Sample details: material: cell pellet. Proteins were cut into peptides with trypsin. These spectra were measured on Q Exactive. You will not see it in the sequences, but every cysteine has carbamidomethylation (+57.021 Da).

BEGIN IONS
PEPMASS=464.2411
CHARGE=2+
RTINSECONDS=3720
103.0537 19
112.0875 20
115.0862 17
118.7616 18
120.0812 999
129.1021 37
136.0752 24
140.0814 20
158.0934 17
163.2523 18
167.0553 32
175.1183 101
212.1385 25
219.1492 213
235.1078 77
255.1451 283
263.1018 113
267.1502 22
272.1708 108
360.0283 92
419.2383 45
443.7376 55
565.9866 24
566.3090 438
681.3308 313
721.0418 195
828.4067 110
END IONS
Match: VFDFFPR
How sure: confident, 99%
Share of listed intensity explained: 83%; Cleavages seen: 6 of 6; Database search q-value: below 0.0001; Neutral mass: 926.468 Da; Residues the ladder does not order: none
Matched peaks: 120.0812 = imm. F, 566.3090 = y4, 681.3308 = y5, 255.1451 = y2-NH3, 219.1492 = a2, 263.1018 = int. FD, 828.4067 = y6, 272.1708 = y2, 175.1183 = y1, 235.1078 = int. FD-CO, 419.2383 = y3, 112.0875 = imm. R-NH3, 158.0934 = y1-NH3